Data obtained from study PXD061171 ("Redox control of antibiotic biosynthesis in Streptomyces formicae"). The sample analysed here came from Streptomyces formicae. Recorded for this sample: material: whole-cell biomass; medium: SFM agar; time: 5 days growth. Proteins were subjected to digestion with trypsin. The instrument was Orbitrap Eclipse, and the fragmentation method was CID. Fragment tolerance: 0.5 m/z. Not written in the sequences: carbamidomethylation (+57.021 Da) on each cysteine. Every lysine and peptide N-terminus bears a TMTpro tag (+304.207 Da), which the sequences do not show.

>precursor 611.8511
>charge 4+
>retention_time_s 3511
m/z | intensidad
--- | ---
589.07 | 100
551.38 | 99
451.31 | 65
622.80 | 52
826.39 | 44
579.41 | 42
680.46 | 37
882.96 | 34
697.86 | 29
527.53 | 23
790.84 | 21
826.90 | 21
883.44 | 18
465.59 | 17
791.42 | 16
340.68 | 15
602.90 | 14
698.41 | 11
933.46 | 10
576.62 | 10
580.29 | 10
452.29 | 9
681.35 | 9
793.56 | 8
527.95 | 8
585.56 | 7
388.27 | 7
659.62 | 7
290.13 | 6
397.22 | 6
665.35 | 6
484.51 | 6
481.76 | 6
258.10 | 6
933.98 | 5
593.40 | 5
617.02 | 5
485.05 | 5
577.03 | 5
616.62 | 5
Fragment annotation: 451.31 [y1 +K], 579.41 [y2 +Q], 290.13 [y2(2+)], 680.46 [y3 +T], 340.68 [y3(2+)], 793.56 [y4 +I], 397.22 [y4(2+)], 481.76 [b7(2+)], 697.86 [b8(2+) +K], 790.84 [b10(2+) +GE], 826.39 [b11(2+) +A], 882.96 [b12(2+) +I], 933.46 [b13(2+) +T], 452.29 [y1 M+1], 580.29 [y2 M+1], 681.35 [y3 M+1]
Suggested sequence: GLEGDDAKGEAITQK
Conf.: fairly confident, 90%
Lower-ranked matches: -
Monoisotopic mass: 2443.3740 Da
Bonds covered: 7 of 14
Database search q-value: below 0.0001
Taxon: Streptomyces formicae
Observed mass: 2443.375 Da
Order not fixed by the main ion series: G1-A7, G9-E10